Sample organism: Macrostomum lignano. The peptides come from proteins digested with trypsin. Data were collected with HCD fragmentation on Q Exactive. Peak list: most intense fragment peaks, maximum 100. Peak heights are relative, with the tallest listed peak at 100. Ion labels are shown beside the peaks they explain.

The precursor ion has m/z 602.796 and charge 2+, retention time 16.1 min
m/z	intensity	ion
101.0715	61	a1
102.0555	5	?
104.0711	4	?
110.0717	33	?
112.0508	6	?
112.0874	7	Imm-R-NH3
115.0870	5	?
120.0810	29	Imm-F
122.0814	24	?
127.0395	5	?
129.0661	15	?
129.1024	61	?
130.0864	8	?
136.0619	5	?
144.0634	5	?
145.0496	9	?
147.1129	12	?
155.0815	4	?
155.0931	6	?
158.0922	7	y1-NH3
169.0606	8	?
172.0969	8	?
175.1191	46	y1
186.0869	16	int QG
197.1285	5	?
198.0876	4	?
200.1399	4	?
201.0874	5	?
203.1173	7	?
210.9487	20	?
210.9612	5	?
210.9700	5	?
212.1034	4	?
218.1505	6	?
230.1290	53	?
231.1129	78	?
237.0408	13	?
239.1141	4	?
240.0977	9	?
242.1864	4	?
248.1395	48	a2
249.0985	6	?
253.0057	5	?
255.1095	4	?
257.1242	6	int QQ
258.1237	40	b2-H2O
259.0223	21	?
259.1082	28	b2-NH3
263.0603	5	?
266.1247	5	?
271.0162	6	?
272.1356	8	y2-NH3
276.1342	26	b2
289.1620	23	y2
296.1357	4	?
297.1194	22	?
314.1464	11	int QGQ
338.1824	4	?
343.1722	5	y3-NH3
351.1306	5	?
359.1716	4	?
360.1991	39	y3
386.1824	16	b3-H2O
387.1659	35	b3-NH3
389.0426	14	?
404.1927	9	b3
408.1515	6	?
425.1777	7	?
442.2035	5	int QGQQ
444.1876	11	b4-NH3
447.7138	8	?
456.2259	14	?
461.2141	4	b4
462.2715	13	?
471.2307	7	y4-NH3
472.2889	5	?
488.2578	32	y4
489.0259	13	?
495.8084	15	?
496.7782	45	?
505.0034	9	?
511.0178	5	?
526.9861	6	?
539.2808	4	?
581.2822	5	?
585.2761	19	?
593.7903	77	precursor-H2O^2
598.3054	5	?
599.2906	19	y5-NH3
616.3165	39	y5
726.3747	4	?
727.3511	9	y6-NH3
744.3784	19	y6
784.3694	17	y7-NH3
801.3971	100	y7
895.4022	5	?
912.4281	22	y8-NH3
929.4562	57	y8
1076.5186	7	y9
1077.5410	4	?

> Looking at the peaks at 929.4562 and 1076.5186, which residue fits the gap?
Observed 147.0624, residue mass 147.0684, matched to phenylalanine (F).

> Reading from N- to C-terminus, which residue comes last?
R = arginine.

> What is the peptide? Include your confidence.
QFQGQQQANR - high, 99%

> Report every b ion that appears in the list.
b2, b3 and b4.

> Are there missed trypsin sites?
No missed cleavages.

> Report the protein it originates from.
Eukaryotic translation initiation factor 3 subunit C (A0A1I8GSS6), residues 894 to 903; the same sequence is also encoded elsewhere (other genes: 3).